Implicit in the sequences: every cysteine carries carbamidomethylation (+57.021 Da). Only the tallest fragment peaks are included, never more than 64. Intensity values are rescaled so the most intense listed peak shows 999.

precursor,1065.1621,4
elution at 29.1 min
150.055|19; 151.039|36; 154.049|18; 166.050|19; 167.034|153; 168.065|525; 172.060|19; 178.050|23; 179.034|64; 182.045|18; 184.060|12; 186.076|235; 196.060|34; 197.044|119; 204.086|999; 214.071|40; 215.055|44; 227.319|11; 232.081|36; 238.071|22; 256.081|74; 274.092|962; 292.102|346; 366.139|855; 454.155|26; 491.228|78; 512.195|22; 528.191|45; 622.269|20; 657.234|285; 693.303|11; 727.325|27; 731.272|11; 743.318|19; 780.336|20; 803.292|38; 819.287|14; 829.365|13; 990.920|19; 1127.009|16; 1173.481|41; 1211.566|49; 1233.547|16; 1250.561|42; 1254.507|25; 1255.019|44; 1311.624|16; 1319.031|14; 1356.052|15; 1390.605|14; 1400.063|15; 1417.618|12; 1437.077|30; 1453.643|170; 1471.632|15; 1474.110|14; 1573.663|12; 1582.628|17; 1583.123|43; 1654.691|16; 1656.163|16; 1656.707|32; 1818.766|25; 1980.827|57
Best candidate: LGN[Glycan:HexNAc5Hex6Fuc1NeuAc3]WSAMPSCK
Reliability: good
Alternative assignments: none
Formula: C168H269N23O99S2
Monoisotopic mass: 4256.6163 Da
Mass error: +0.7 ppm
Matched intensity: 79%
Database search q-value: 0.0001
Fragment assignments: 168.07 = HexNAc-2H2O oxonium, 186.08 = HexNAc-H2O oxonium, 204.09 = HexNAc oxonium, 274.09 = NeuAc-H2O oxonium, 292.10 = NeuAc oxonium, 366.14 = HexHexNAc oxonium, 491.23 = y(4), 512.20 = HexHexNAcFuc oxonium, 528.19 = Hex2HexNAc oxonium, 622.27 = y(5), 657.23 = HexHexNAcNeuAc oxonium, 693.30 = y(6), 727.33 = Y1++, 743.32 = b(7)-NH3, 780.34 = y(7), 990.92 = Y4++, 1250.56 = Y0, 1453.64 = Y1, 1656.71 = Y2, 1818.77 = Y3, 1980.83 = Y4

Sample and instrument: Experimental condition: material: plasma. The digesting enzyme was trypsin. Precursor fragmentation: HCD.